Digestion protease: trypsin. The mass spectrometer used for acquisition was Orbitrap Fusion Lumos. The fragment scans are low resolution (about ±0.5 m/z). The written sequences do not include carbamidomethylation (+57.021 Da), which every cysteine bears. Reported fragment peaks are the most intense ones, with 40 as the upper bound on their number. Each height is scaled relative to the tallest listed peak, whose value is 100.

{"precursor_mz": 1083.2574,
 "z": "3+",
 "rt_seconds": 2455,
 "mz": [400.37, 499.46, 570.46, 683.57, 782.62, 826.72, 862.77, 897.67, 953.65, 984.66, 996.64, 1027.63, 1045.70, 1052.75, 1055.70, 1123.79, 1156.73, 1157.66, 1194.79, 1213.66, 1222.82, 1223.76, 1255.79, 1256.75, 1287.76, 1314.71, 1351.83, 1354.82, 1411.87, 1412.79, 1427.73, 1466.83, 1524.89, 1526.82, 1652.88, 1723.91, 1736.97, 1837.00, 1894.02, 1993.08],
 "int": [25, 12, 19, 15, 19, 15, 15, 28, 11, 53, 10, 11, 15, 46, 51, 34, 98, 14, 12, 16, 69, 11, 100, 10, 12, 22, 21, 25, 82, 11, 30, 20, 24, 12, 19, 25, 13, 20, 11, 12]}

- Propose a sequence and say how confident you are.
  LIAEGVDRVVAVEDGEALGVVTASDVLAVGAPR - 99%

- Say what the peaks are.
  - y4, 400.37
- y5, 499.46
- y6, 570.46
- y7, 683.57
- y8, 782.62
- y9, 897.67
- y10, 984.66
- y11, 1055.70
- y12, 1156.73
- y13, 1255.79
- y14, 1354.82
- y15, 1411.87
- y16, 1524.89
- y32^3, 1045.70
- b9, 953.65
- b10, 1052.75
- b11, 1123.79
- b12, 1222.82
- b13, 1351.83
- b14, 1466.83
- b16, 1652.88
- b17, 1723.91
- b17^2, 862.77
- b18, 1837.00
- b19, 1894.02
- b20, 1993.08
- a12, 1194.79
- y12 isotope, 1157.66
- b12 isotope, 1223.76
- y13 isotope, 1256.75
- y15 isotope, 1412.79

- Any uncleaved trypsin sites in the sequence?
  1, namely after R8.